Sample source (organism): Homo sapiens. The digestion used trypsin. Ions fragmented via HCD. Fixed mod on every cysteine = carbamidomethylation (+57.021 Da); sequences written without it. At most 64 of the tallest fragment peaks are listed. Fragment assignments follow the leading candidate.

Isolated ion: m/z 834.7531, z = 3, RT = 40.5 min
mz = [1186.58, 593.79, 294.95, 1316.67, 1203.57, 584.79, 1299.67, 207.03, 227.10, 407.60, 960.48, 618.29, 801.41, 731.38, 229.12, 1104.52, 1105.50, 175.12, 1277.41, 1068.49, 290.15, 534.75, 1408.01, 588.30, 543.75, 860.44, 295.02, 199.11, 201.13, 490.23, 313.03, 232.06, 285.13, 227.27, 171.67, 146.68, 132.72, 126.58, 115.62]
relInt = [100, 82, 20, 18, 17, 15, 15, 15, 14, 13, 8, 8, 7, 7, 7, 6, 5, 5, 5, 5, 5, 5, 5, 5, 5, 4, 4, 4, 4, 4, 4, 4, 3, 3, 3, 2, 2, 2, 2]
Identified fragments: 175.12 y1; 290.15 y2; 490.23 y4; 618.29 y5; 731.38 y6; 960.48 y8; 1186.58 y10; 593.79 y10 2+; 1299.67 y11; 229.12 b2; 801.41 b7; 1104.52 b10; 1203.57 b11; 1316.67 b12; 584.79 y10-H2O 2+; 543.75 b10-H2O 2+; 201.13 a2; 199.11 int PE-CO; 227.10 int PE
Best hit: VEEDTKVN[+0.9840]STVIPETQLQAEDR
Assignment confidence: 0.99
PTMs: deamidation on N8
Calculated monoisotopic mass: 2501.2133 Da
From protein: Cadherin-related family member 5 (CDHR5, Q9HBB8)
Position in protein: 133-154
Organism: Homo sapiens
Precursor neutral mass: 2501.237 Da